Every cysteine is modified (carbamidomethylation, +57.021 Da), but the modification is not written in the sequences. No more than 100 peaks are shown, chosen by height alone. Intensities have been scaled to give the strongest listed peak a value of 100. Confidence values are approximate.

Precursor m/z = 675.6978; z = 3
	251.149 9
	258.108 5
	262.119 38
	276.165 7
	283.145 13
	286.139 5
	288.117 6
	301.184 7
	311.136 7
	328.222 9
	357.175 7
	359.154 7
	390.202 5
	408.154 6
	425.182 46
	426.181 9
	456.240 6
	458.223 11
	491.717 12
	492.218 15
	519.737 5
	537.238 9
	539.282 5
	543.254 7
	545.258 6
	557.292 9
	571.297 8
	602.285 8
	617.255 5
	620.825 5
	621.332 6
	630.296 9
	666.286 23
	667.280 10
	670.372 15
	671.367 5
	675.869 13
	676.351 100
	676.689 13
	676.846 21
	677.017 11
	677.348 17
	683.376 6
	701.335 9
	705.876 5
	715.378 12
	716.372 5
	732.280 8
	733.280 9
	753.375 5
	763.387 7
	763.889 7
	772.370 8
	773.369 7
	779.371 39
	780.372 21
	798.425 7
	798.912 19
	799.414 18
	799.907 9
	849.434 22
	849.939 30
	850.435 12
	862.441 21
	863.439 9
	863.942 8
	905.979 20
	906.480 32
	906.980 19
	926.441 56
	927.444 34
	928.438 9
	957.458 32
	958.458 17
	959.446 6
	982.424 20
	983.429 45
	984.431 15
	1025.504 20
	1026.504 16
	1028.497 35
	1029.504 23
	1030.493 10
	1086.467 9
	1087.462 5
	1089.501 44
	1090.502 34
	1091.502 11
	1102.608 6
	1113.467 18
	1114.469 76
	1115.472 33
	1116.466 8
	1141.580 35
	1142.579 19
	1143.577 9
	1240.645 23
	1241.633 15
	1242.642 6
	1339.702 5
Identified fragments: y5 at 630.30, y6 at 701.34, y7 at 772.37, y9 at 957.46, y10 at 1028.50, y11 at 1141.58, y11²⁺ at 571.30, y12 at 1240.65, y12²⁺ at 620.83, y13 at 1339.70, y13²⁺ at 670.37, y14²⁺ at 705.88, y15²⁺ at 763.39, y16²⁺ at 798.91, y17²⁺ at 849.43, y18²⁺ at 905.98, b3 at 328.22, internal-ADA at 258.11, internal-DAV at 286.14, internal-TAD at 288.12, internal-ADAV at 357.18, internal-TADA at 359.15, y12²⁺ 13C at 621.33, y15²⁺ 13C at 763.89, y7 13C at 773.37, y16²⁺ 13C at 799.41, y17²⁺ 13C at 849.94, y17²⁺ 13C2 at 850.44, y18²⁺ 13C at 906.48, y18²⁺ 13C2 at 906.98, y9 13C at 958.46, y10 13C at 1029.50, y11 13C at 1142.58, y11 13C2 at 1143.58
Potential peptides: {"TLLTADAVVIAGQAASHCVK": 0.99}
PTMs: only the fixed ones
Elemental formula: C87H149N25O28S
Error: -0.4 ppm
Bonds covered: 13 of 19
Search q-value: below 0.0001
Protein: Nicotinamidase (MXAN_7189, Q1CWC1)
Taxon: Myxococcus xanthus
Stretches of unproven order: T1-L2, G12-Q13, S16-K20
Apparently also in the isolation window: NFYFLEM(ox)NTR/2 at m/z 675.81, with b2 at 262.12, y2 at 276.17, b3 at 425.18, y5 at 666.29, y6 at 779.37, y7 at 926.44, y8 at 1089.50

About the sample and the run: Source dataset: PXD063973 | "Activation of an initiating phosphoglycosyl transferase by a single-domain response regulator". Sample origin: Myxococcus xanthus DK 1622. Protease used: trypsin. Measured on Orbitrap Exploris 480 (HCD).